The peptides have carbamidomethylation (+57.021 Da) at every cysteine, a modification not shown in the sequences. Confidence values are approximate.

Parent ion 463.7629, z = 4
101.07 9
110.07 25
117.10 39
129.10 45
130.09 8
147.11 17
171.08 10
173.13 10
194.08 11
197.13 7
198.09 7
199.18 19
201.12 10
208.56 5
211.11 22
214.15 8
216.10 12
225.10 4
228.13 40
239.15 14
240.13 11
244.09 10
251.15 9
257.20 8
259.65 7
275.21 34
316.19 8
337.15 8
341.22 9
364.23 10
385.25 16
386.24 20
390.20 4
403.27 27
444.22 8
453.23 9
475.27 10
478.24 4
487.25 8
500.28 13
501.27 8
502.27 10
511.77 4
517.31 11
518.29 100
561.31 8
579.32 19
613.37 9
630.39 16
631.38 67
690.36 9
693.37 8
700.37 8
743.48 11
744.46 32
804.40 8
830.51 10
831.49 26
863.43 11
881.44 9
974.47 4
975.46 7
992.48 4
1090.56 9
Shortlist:
#1 VQLLHSQNTSLIN[Deamidated]QKK, probability 98%
Modifications: deamidation on N13
Calculated monoisotopic mass: 1851.0214 Da
Error: +0.6 ppm
Intensity explained: 66%
Cleavages seen: 9 of 15
Residues the ladder does not order: V1-Q2, L4-T9
Peak annotations:
101.07 9 imm. Q
110.07 25 imm. H
117.10 39 n/a
129.10 45 y1-H2O
130.09 8 y1-NH3
147.11 17 y1
171.08 10 n/a
173.13 10 SL-CO internal
194.08 11 n/a
197.13 7 n/a
198.09 7 SQ-H2O internal
199.18 19 n/a
201.12 10 SL internal
208.56 5 n/a
211.11 22 b2-NH3
214.15 8 n/a
216.10 12 SQ internal
225.10 4 HS internal
228.13 40 b2
239.15 14 n/a
240.13 11 n/a
244.09 10 N[Deamidated]Q internal
251.15 9 LH internal
257.20 8 y2-H2O
259.65 7 y4²⁺
275.21 34 y2
316.19 8 y5²⁺
337.15 8 n/a
341.22 9 b3
364.23 10 LLH internal
385.25 16 y3-H2O
386.24 20 y3-NH3
390.20 4 n/a
403.27 27 y3
444.22 8 n/a
453.23 9 n/a
475.27 10 n/a
478.24 4 n/a
487.25 8 n/a
500.28 13 y4-H2O
501.27 8 y4-NH3
502.27 10 b9-H2O²⁺
511.77 4 n/a
517.31 11 n/a
518.29 100 y4
561.31 8 n/a
579.32 19 n/a
613.37 9 n/a
630.39 16 n/a
631.38 67 y5
690.36 9 n/a
693.37 8 n/a
700.37 8 n/a
743.48 11 n/a
744.46 32 y6
804.40 8 n/a
830.51 10 n/a
831.49 26 y7
863.43 11 n/a
881.44 9 n/a
974.47 4 n/a
975.46 7 n/a
992.48 4 n/a
1090.56 9 b10-H2O

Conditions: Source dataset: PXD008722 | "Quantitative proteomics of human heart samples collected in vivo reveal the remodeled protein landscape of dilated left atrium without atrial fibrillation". Sampled organism(s): Homo sapiens. The digest was prepared with trypsin. The instrument was Q Exactive, and the fragmentation method was HCD.